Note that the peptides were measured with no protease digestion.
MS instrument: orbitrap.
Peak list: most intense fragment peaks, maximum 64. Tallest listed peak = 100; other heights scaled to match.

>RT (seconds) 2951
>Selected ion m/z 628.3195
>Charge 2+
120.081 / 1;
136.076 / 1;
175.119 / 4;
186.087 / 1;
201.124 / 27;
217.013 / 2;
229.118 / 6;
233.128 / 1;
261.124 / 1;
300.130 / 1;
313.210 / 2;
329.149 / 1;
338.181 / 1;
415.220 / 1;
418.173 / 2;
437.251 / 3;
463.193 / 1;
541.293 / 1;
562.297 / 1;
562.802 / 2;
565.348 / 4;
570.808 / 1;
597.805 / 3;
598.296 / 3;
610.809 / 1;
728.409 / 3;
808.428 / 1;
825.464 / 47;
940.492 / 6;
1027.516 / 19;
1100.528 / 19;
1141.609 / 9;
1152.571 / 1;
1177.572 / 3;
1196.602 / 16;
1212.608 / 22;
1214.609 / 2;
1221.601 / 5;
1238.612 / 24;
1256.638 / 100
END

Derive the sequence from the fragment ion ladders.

The precursor, m/z 628.3195 with charge state 2+, has neutral mass 1254.624 Da.

Reading the y ions from the C-terminus, with water plus a proton (19.018) as the start:
y1 175.119: +156.101 = R
y2 338.181: +163.062 = Y
y3 437.251: +99.070 = V
y4 565.348: +128.097 = K
y5 728.409: +163.061 = Y
y6 825.464: +97.055 = P
y7 940.492: +115.028 = D
y8 1027.516: +87.024 = S
Between the last y ion and the whole peptide (MH+): 228.12 = a gap (could be D + L/I, or E + V, in either order)

That gives (228.12 Da)SDPYKVYR; these steps do not settle the rest.

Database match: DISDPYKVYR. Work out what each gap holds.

228.12 = DI (calculated 228.111)
Peptide mass: 1254.624 Da (calculated).

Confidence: 0.99
Assigned peaks:
  136.076 immonium Y
  175.119 y(1)
  201.124 a(2)
  229.118 b(2)
  338.181 y(2)
  437.251 y(3)
  562.297 y(9)-NH3²⁺
  565.348 y(4)
  570.808 y(9)²⁺
  728.409 y(5)
  825.464 y(6)
  940.492 y(7)
  1027.516 y(8)